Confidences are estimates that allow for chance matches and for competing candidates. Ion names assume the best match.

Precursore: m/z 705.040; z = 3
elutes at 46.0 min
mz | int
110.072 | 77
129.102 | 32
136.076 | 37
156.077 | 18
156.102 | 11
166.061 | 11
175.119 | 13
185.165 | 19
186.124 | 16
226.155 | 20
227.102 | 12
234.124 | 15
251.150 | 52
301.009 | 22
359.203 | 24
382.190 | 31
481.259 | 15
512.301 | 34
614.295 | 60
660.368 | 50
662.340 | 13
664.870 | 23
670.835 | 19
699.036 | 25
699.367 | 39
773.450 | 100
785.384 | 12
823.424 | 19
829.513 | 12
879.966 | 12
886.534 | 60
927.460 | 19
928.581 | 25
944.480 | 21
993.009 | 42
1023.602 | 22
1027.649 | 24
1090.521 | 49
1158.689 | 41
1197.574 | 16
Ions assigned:
- imm(H), 110.07
- imm(Y), 136.08
- y1, 175.12
- b2, 226.16
- int. PE, 227.10
- int. HI, 251.15
- y3, 359.20
- y8^2, 512.30
- b11^2, 614.30
- y5, 660.37
- y17^3, 662.34
- y11^2, 664.87
- b12^2, 670.84
- p-H2O^3, 699.04
- p-NH3^3, 699.37
- y6, 773.45
- b7, 785.38
- y14^2, 823.42
- y15^2, 879.97
- y7, 886.53
- b9, 927.46
- y16^2, 944.48
- y17^2, 993.01
- y8, 1023.60
- b10, 1090.52
Putative peptide: KPEIMADAAYHILTK(lac)PSR
Assignment confidence: 0.90
Backbone bonds with an ion: 12 of 17
Protein: Hydroxysteroid dehydrogenase-like protein 2 (LOC113210753, A0A6J1SUV9)
Residues: 218-235
Residues whose order the peaks leave open: M5-D7, T14-K15, P16-S17

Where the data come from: Derived from Frankliniella sp. BIOUG14947-G11. Experimental condition: material: whole insect; extract: anti-lactyllysine immunoaffinity enrichment. Protease used: trypsin. Data were collected with HCD fragmentation on Q Exactive HF.